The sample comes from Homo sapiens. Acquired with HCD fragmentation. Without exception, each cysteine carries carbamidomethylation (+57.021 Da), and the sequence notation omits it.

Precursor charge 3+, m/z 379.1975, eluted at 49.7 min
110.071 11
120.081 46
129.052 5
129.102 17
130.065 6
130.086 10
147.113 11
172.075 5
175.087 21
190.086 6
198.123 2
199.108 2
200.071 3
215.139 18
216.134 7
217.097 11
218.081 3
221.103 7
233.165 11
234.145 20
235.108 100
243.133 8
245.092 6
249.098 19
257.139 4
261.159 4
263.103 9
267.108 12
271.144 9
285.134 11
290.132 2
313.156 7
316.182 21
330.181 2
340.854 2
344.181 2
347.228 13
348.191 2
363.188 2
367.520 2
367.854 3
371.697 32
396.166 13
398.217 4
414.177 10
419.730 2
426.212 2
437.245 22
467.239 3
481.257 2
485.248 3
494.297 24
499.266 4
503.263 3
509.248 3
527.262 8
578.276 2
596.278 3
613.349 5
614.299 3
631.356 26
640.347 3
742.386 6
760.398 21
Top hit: DFIEHFLSK
Reliability: high
Molecular formula: C54H78N12O15 | Cleavages seen: 8 of 8 | Source protein: G1/S-specific cyclin-D1 (CCND1, P24385) | Location: 159-167 | Neutral mass: 1134.571 Da
Marked peaks:
110.071 11 H immonium
120.081 46 F immonium
129.052 5 ?
129.102 17 y1-H2O
130.065 6 ?
130.086 10 y1-NH3
147.113 11 y1
172.075 5 ?
175.087 21 ?
190.086 6 ?
198.123 2 ?
199.108 2 ?
200.071 3 ?
215.139 18 internal IE-CO
216.134 7 y2-H2O
217.097 11 ?
218.081 3 ?
221.103 7 ?
233.165 11 internal FI-CO
234.145 20 y2
235.108 100 a2
243.133 8 internal IE
245.092 6 b2-H2O
249.098 19 internal EH-H2O
257.139 4 internal HF-CO
261.159 4 internal FI
263.103 9 b2
267.108 12 internal EH
271.144 9 ?
285.134 11 internal HF
290.132 2 ?
313.156 7 ?
316.182 21 y5 2+
330.181 2 ?
340.854 2 y8 3+
344.181 2 ?
347.228 13 y3
348.191 2 a3
363.188 2 ?
367.520 2 ?
367.854 3 ?
371.697 32 y6-H2O 2+
396.166 13 internal EHF-H2O
398.217 4 internal HFL
414.177 10 internal EHF
419.730 2 ?
426.212 2 ?
437.245 22 y7 2+
467.239 3 ?
481.257 2 ?
485.248 3 internal HFLS
494.297 24 y4
499.266 4 ?
503.263 3 ?
509.248 3 ?
527.262 8 internal FIEH
578.276 2 ?
596.278 3 ?
613.349 5 y5-H2O
614.299 3 ?
631.356 26 y5
640.347 3 ?
742.386 6 y6-H2O
760.398 21 y6